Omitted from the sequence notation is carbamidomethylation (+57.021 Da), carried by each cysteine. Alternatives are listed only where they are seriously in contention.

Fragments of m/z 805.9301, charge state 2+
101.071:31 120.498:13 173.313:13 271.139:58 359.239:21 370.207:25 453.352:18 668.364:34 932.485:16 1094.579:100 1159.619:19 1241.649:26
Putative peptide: AAQVFPETVPPDLAR (prob. 90%)
Modified residues: none
Molecular formula: C73H115N19O22
Calculated monoisotopic mass: 1609.8464 Da
Explained intensity: 79%
Protein: Penicillin-binding protein 1A (ponA1, P71707)
Precursor neutral mass: 1609.846 Da
Peak assignments:
- 1094.579: y10
- 271.139: b3
- 668.364: y6
- 101.071: imm. Q
- 1241.649: y11
- 370.207: b4
- 359.239: y3

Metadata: This sample is of Mycobacterium tuberculosis origin. Sample conditions: material: cells; medium: Middlebrook 7H9 with OADC; extract: whole-cell lysate, in-gel trypsin digest. Peptides were generated by digestion with trypsin. The mass spectrometer was Q Exactive.